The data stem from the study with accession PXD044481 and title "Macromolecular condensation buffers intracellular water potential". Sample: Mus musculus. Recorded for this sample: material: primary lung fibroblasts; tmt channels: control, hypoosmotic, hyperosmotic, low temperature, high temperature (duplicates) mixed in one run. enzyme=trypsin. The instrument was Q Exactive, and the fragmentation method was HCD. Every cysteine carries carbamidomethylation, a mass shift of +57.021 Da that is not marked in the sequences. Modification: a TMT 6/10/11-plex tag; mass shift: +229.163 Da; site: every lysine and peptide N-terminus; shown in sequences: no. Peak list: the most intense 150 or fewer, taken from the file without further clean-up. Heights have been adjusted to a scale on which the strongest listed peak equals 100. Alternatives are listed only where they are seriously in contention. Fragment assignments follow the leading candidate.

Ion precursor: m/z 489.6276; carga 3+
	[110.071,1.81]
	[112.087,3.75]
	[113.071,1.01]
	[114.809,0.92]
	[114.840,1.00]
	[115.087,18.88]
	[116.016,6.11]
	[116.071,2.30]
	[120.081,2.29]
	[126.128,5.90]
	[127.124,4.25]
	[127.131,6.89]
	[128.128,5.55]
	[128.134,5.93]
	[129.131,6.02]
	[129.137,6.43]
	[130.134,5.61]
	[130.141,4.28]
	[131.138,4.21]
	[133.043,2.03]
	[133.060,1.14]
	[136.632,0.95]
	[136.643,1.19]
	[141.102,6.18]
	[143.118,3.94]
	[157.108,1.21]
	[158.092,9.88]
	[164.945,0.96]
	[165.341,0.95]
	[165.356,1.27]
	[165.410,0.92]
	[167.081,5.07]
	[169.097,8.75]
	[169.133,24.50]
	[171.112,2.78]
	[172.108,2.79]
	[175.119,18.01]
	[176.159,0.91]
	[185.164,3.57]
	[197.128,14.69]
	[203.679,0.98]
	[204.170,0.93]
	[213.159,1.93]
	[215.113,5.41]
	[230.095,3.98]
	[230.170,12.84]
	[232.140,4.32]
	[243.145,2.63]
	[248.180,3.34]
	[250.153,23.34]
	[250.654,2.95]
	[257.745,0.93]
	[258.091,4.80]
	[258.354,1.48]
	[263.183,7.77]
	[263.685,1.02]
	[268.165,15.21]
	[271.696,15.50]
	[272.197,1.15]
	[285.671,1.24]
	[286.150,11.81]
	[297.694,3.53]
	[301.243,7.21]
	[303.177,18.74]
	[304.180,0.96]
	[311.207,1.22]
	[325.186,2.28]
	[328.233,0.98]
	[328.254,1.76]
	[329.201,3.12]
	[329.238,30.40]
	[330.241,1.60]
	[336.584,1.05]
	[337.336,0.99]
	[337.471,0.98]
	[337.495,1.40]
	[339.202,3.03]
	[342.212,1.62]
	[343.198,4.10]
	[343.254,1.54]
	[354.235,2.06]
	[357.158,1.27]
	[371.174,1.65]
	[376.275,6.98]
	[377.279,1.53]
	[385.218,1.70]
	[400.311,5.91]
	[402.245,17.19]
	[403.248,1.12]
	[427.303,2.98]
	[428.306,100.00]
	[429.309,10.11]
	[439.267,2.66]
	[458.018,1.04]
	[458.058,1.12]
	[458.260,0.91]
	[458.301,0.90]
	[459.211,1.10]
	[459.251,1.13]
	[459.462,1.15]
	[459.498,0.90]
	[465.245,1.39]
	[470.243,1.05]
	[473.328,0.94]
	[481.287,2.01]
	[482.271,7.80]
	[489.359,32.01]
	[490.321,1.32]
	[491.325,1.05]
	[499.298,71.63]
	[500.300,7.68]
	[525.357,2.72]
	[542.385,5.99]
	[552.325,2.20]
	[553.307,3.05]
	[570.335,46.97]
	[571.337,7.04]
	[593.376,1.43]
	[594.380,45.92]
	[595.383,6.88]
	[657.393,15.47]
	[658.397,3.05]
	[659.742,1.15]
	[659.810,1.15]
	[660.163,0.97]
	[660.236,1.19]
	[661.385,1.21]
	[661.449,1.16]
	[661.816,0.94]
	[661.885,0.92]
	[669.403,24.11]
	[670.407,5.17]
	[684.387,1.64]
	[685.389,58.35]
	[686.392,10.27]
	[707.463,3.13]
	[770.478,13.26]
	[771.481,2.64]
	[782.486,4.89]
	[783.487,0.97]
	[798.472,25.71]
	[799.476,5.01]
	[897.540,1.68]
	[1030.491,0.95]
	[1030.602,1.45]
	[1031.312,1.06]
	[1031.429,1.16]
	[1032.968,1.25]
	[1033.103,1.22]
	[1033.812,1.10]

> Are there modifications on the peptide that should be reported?
No modification to report.

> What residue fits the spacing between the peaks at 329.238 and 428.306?
Gap 99.068: valine (V), residue mass 99.068.

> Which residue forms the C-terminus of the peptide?
That is arginine (R).

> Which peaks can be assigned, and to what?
[(112.087, "immonium R-NH3"), (126.128, "tag reporter"), (127.124, "tag reporter"), (127.131, "tag reporter"), (128.128, "tag reporter"), (128.134, "tag reporter"), (129.131, "tag reporter"), (129.137, "tag reporter"), (130.134, "tag reporter"), (130.141, "tag reporter"), (131.138, "tag reporter"), (133.043, "immonium C(cam)"), (141.102, "int. AP-CO"), (143.118, "int. VA-CO"), (157.108, "y1-H2O"), (158.092, "y1-NH3"), (169.097, "int. AP"), (169.133, "int. VP-CO"), (171.112, "int. VA"), (175.119, "y1"), (185.164, "int. LV-CO"), (197.128, "int. VP"), (213.159, "int. LV"), (215.113, "y2-NH3"), (230.095, "int. PC-CO"), (230.170, "cleaved tag"), (232.140, "y2"), (250.153, "y5^2"), (250.654, "y5^2 M+1"), (258.091, "int. PC"), (268.165, "int. VAP"), (285.671, "y6^2"), (286.150, "y3-NH3"), (301.243, "a1"), (303.177, "y3"), (304.180, "y3 M+1"), (325.186, "int. PVAG"), (329.238, "b1"), (330.241, "b1 M+1"), (339.202, "int. APVA"), (357.158, "int. VPC"), (371.174, "int. PCL"), (385.218, "y4-NH3"), (400.311, "a2"), (402.245, "y4"), (403.248, "y4 M+1"), (428.306, "b2"), (429.309, "b2 M+1"), (470.243, "int. VPCL"), (482.271, "y5-NH3"), (499.298, "y5"), (500.300, "y5 M+1"), (525.357, "b3"), (553.307, "y6-NH3"), (570.335, "y6"), (571.337, "y6 M+1"), (657.393, "a4"), (658.397, "a4 M+1"), (669.403, "y7"), (670.407, "y7 M+1"), (685.389, "b4"), (686.392, "b4 M+1"), (770.478, "a5"), (771.481, "a5 M+1"), (782.486, "y8"), (783.487, "y8 M+1"), (798.472, "b5"), (799.476, "b5 M+1"), (897.540, "b6")]

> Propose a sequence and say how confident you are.
VVPCLVAPVAGR, probability 0.99

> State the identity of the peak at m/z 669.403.
The peak at m/z 669.403 is the ion y7, which here means the last 7 residues (VAPVAGR), charge 1+.

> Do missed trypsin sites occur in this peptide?
Missed cleavages: none.